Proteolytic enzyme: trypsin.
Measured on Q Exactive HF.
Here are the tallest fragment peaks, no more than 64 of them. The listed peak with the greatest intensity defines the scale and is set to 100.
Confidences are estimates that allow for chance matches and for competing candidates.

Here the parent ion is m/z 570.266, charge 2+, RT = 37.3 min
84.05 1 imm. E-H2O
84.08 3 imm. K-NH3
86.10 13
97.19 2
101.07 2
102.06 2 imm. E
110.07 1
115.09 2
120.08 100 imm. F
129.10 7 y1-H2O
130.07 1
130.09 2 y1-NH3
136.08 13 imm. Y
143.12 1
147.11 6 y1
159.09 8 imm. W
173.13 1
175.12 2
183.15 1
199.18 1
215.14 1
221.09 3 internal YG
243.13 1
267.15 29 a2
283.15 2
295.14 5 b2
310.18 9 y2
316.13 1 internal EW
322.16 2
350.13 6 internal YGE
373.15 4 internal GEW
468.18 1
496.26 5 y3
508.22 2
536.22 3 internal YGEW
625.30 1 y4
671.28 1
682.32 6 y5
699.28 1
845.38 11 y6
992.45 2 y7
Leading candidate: FFYGEWYK, probability 99%
Elemental formula: C60H70N10O13; Explained intensity: 85%; Cleavages seen: 7 of 7; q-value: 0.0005; Observed mass: 1138.517 Da